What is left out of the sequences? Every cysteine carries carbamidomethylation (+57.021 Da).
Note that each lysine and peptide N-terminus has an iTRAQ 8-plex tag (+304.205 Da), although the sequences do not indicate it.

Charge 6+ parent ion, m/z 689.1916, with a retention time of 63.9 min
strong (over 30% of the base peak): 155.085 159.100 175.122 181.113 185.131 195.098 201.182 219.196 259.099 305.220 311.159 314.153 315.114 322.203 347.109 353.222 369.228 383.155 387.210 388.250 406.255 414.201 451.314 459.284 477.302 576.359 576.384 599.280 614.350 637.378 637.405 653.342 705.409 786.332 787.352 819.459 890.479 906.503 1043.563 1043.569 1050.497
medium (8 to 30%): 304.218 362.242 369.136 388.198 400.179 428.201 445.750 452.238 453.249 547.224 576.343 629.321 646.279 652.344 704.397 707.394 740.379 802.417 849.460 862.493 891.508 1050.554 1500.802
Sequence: TAVENACPGVVSCADILALAAEISSVLAHGPDWK
Confidence: very likely, 90%
Molecular formula: C167[13C]14H293N47[15N]2O56S2
Monoisotopic mass: 4129.1438 Da
Intensity explained: 38%
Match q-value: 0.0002
Order not fixed by the main ion series: C7-I23, S25-V26, L27-A28, G30-D32
Labelled peaks: 451.314 = y1 +K | 637.405 = y2 +W | 906.503 = y5 +GPD | 1043.563 = y6 +H | 614.350 = y8^2 +LA | 707.394 = y10^2 +SV | 1500.802 = y11 +S | 406.255 = b1 +T | 477.302 = b2 +A | 576.359 = b3 +V | 705.409 = b4 +E | 819.459 = b5 +N | 890.479 = b6 +A | 459.284 = b2-18 | 802.417 = b5-17 | 862.493 = a6 | 315.114 = CPG internal | 353.222 = PGVV internal | 414.201 = AVEN internal

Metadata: Organism: Arachis hypogaea. Protease: trypsin. Recorded on TripleTOF 5600.